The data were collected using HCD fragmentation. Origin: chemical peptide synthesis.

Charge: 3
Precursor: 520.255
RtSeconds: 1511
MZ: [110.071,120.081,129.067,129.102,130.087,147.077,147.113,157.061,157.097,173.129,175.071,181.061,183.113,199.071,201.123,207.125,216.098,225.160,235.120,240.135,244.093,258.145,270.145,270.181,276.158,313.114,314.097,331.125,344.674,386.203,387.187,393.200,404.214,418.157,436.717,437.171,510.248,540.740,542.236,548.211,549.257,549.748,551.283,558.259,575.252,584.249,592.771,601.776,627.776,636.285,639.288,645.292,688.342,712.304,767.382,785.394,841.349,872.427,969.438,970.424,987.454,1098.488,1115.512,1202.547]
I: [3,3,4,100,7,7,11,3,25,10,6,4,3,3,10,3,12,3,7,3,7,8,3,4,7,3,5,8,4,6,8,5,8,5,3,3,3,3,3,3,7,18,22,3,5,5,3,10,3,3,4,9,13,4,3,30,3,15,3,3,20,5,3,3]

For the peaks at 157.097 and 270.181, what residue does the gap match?
The gap is 113.084, which matches leucine or isoleucine (L/I), residue mass 113.084.

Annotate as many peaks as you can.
[(147.11, "y1 +K"), (276.16, "y2 +E"), (404.21, "y3 +Q"), (551.28, "y4 +F"), (688.34, "y5 +H"), (344.67, "y5^2"), (785.39, "y6 +P"), (393.20, "y6^2"), (872.43, "y7 +S"), (436.72, "y7^2"), (987.45, "y8 +D"), (1115.51, "y9 +Q"), (558.26, "y9^2"), (1202.55, "y10 +S"), (601.78, "y10^2"), (645.29, "y11^2 +S"), (157.10, "b2 +GV"), (270.18, "b3 +L"), (130.09, "y1-17"), (258.15, "y2-18"), (386.20, "y3-18"), (387.19, "y3-17"), (767.38, "y6-18"), (969.44, "y8-18"), (970.42, "y8-17"), (1098.49, "y9-17"), (549.26, "y9-18^2"), (549.75, "y9-17^2"), (592.77, "y10-18^2"), (636.29, "y11-18^2"), (129.10, "a2"), (147.08, "SS-28 internal"), (157.06, "SS-18 internal"), (173.13, "LS-28 internal"), (175.07, "SS internal"), (183.11, "LS-18 internal"), (201.12, "LS internal"), (207.13, "PH-28 internal"), (216.10, "SQ internal"), (235.12, "PH internal"), (244.09, "QD internal"), (313.11, "SQD-18 internal"), (331.13, "SQD internal"), (418.16, "SSQD internal"), (510.25, "PHFQ internal"), (542.24, "HFQE internal"), (639.29, "PHFQE internal"), (110.07, "imm H"), (120.08, "imm F")]

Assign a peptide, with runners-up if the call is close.
GVLSSQDSPHFQEK
Confidence: 99%
Next best: none found

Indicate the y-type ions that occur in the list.
y1, y2, y3, y4, y5, y6, y7, y8, y9, y10 and y11.